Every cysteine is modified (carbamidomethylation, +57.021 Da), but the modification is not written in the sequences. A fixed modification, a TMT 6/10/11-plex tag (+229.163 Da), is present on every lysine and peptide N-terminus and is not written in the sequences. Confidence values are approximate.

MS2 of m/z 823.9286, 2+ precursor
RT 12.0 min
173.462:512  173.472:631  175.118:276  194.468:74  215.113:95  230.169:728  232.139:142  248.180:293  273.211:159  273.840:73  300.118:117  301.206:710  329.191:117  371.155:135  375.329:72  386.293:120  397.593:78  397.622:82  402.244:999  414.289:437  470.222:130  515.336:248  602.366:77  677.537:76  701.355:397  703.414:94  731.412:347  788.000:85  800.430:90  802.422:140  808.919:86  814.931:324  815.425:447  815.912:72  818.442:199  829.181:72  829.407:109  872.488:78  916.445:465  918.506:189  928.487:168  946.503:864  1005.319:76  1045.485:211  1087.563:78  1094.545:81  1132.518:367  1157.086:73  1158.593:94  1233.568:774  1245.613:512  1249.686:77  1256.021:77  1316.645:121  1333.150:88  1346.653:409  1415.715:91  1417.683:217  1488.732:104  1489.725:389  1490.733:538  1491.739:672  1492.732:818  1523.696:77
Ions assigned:
* 175.118 = y1+ +R
* 232.139 = y2+ +G
* 402.244 = y4+ +AV
* 701.355 = y7+ +PSD
* 829.407 = y8+ +Q
* 916.445 = y9+ +S
* 1045.485 = y10+ +E
* 1132.518 = y11+ +S
* 1233.568 = y12+ +T
* 1346.653 = y13+ +I
* 301.206 = b1+ +A
* 414.289 = b2+ +I
* 515.336 = b3+ +T
* 602.366 = b4+ +S
* 731.412 = b5+ +E
* 818.442 = b6+ +S
* 946.503 = b7+ +Q
* 1245.613 = b10+ +PSD
* 1316.645 = b11+ +A
* 1415.715 = b12+ +V
* 215.113 = y2-NH3+
* 800.430 = b6-H2O+
* 928.487 = b7-H2O+
* 273.211 = a1+
* 386.293 = a2+
* 703.414 = a5+
* 918.506 = a7+
* 300.118 = int. PSD
* 371.155 = int. PSDA
* 470.222 = int. PSDAV
* 230.169 = tag ion
Leading candidate: AITSESQPSDAVGR (near certain, 99%)
Calculated monoisotopic mass: 1645.8474 Da
Precursor mass error: -2.9 ppm
Bond coverage: 11 of 13
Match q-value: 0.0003
Taxon: Chaetomium thermophilum

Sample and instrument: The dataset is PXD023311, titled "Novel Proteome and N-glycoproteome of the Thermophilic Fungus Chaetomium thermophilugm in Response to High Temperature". The sample analysed here came from Thermochaetoides thermophila. The sample: strain: CGMCC 3.17990; material: mycelium; medium: CCM medium; time: 3 days growth; temperature: 30, 50 and 55 °C mixed in one TMT set; fraction: 7. Protease used: trypsin. Instrument: Q Exactive Plus (fragmentation by HCD).